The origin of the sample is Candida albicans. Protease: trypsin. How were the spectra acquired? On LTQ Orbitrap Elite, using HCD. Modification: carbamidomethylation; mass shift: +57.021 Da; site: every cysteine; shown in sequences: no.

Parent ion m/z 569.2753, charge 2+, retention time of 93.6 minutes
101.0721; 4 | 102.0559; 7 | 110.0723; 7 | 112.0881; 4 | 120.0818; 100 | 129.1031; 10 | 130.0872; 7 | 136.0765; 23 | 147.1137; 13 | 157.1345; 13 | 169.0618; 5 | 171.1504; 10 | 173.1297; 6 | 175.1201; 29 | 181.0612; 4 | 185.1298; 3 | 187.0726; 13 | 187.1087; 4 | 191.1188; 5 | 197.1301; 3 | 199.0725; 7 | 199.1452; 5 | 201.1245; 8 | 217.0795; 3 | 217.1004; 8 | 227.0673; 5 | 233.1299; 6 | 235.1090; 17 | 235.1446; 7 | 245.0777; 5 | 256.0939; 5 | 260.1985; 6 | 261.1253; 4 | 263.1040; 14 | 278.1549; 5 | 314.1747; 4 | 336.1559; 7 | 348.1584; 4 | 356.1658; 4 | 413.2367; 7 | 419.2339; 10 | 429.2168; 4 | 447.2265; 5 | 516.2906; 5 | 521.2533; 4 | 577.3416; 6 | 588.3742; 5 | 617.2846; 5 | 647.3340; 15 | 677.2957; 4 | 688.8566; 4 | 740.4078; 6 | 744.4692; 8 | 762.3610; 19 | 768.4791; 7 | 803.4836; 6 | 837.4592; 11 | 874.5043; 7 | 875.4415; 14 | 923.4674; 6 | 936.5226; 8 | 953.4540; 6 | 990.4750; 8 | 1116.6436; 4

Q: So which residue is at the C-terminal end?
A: R = arginine.

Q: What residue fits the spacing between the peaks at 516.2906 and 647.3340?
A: Difference 131.0434, in line with methionine (M) (residue mass 131.0405).

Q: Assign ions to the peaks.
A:
y1 +R	175.12
y4 +NNL	516.29
y5 +M	647.33
y6 +D	762.36
y7 +L	875.44
y8 +D	990.48
b2 +FD	263.10
y7-H2O²⁺	429.22
a2	235.11
immonium R-NH3	112.09
immonium F	120.08

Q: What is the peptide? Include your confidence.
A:
1. FDLDMNNLR (firm)

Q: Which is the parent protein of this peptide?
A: Mitochondrial inner membrane protease ATP23 (ATP23, A0A8H6F2V9), residues 149 to 157.

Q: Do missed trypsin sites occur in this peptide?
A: It has none.